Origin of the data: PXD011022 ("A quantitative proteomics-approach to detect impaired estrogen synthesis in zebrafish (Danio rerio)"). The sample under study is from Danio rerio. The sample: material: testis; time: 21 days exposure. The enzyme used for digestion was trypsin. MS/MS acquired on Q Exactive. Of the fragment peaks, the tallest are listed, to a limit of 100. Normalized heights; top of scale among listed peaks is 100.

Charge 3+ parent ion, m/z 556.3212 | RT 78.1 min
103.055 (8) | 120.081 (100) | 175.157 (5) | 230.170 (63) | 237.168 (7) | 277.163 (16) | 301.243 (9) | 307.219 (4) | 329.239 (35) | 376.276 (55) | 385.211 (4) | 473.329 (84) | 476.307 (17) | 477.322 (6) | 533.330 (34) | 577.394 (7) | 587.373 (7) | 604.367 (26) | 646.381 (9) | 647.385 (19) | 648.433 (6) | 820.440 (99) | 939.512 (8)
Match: (tmt)-VFGATDFLNPK(tmt)
Probability correct: 99%
Other contenders: -
Modifications: a TMT 6/10/11-plex tag on the N-terminus and a TMT 6/10/11-plex tag on K11
Chemical formula: C73[13C]8H125N15[15N]2O20
Precursor mass error: -4.7 ppm
Explained intensity: 85%
Backbone bonds with an ion: 8 of 10
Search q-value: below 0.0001
Measured neutral mass: 1665.942 Da
Order not fixed by the main ion series: T5-D6, F7-L8
Interpreted peaks:
120.081,immonium F
820.440,b6
473.329,y2
230.170,intact tag
376.276,y1
329.239,b1
533.330,b3
604.367,b4
476.307,b2
301.243,a1
237.168,y2++
587.373,y3